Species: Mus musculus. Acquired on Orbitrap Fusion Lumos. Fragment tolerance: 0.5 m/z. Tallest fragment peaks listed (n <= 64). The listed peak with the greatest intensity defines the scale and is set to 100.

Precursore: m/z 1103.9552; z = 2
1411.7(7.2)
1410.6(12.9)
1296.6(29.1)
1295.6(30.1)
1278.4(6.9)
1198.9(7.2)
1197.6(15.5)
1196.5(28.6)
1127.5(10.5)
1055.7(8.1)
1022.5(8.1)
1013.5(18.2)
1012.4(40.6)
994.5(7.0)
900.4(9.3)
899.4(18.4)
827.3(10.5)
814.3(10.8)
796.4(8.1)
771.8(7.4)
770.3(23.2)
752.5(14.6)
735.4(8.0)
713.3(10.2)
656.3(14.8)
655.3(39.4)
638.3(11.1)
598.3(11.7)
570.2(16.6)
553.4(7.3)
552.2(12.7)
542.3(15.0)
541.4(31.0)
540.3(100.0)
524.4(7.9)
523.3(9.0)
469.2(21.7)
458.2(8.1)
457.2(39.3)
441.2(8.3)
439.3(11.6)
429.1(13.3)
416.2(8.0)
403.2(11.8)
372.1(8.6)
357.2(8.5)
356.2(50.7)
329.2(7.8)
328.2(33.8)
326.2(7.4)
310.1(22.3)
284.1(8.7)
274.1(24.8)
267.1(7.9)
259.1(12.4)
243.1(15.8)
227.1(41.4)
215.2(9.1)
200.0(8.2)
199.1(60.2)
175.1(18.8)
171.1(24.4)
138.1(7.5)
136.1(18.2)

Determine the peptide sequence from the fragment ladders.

The 2+ precursor at m/z 1103.9552 corresponds to a neutral mass of 2205.896 Da.

y ions read from the C-terminal end; the starting point is water plus a proton (19.018):
y1 175.1: +156.1 = R
y2 274.1: +99.0 = V
y3 403.2: +129.1 = E
y4 540.3: +137.1 = H
y5 655.3: +115.0 = D
y6 770.3: +115.0 = D
y7 899.4: +129.1 = E
y8 1012.4: +113.0 = L/I
y9 1127.5: +115.1 = D
Whole peptide (MH+) minus the last y ion: 1079.4 = an unassigned stretch

b ions read from the N-terminal end; the starting point is a proton (1.007):
b2 199.1: +198.1 = tentatively P + T, or V + V, order unknown
b3 328.2: +129.1 = E
b4 457.2: +129.0 = E
b5 570.2: +113.0 = L/I
b7 814.3: +244.1 = tentatively D + E, or F + P, or L/I + M, or M(+15.99) + P, order unknown

Between the cleavages of b 814.3 and y 1127.5, by the precursor mass: 266.1 = tentatively C + Y, or E + H, order unknown

These steps get as far as (198.1 Da)EEL(244.1 Da)(266.1 Da)DLEDDHEVR, leaving the gaps open. Any L could be I.

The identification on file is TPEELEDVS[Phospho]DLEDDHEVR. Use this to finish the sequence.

198.1 = TP (calculated 198.100)
244.1 = ED (calculated 244.070)
266.1 = VS[Phospho] (calculated 266.067)
Its calculated mass is 2205.895 Da, and the precursor gives 2205.896.

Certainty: near certain
Explained peaks: 175.1 is y1; 274.1 is y2; 403.2 is y3; 540.3 is y4; 655.3 is y5; 770.3 is y6; 899.4 is y7; 1012.4 is y8; 1127.5 is y9; 199.1 is b2; 328.2 is b3; 457.2 is b4; 570.2 is b5; 814.3 is b7; 523.3 is y4-NH3; 638.3 is y5-NH3; 994.5 is y8-H2O; 1196.5 is y10-H3PO4; 1295.6 is y11-H3PO4; 1410.6 is y12-H3PO4; 310.1 is b3-H2O; 439.3 is b4-H2O; 552.2 is b5-H2O; 796.4 is b7-H2O; 171.1 is a2; 429.1 is a4; 458.2 is b4 isotope; 541.4 is y4 isotope; 656.3 is y5 isotope; 900.4 is y7 isotope; 1013.5 is y8 isotope; 1197.6 is y10-H3PO4 isotope; 1296.6 is y11-H3PO4 isotope; 1411.7 is y12-H3PO4 isotope